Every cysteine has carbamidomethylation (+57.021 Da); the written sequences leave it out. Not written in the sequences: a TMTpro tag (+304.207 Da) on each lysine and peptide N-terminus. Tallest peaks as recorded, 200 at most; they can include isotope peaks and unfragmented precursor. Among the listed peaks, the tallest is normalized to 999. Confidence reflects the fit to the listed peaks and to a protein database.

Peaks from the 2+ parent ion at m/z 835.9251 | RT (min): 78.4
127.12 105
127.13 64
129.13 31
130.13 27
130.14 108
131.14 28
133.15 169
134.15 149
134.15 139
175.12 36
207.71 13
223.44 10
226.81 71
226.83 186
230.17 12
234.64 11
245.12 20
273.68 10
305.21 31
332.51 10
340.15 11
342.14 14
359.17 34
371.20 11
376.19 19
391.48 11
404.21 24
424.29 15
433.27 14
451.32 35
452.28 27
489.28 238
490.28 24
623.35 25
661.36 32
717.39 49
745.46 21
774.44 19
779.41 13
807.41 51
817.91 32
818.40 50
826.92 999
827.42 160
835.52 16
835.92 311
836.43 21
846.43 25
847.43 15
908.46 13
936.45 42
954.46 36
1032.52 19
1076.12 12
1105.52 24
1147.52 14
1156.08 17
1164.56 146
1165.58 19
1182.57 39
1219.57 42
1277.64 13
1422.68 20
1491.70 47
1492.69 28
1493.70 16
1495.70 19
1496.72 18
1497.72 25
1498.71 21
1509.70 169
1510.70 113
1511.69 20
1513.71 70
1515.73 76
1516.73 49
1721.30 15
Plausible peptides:
1) FNGW[Oxidation]ELDINSR | leaning
Matched peaks: 826.92: parent-H2O++, 835.92: parent++, 489.28: y4+, 133.15: reporter ion, 827.42: parent-H2O++ iso1, 134.15: reporter ion, 1164.56: b7-H2O+, 134.15: reporter ion, 130.14: reporter ion, 127.12: reporter ion, 127.13: reporter ion, 807.41: b4-H2O+, 717.39: y6+, 936.45: b5-H2O+, 1219.57: y10+, 1182.57: b7+, 954.46: b5+, 175.12: y1+, 359.17: y3-NH3+, 305.21: whole tag, 129.13: reporter ion, 131.14: reporter ion, 452.28: b1+, 130.13: reporter ion, 623.35: b3+, 846.43: y7+, 1105.52: y9+, 490.28: y4+ iso1, 836.43: parent++ iso1, 245.12: y2-NH3+, 376.19: y3+, 847.43: y7+ iso1, 424.29: a1+, 1277.64: b8-H2O+

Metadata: The proteins underwent trypsin digestion. These spectra were measured on Orbitrap Fusion Lumos.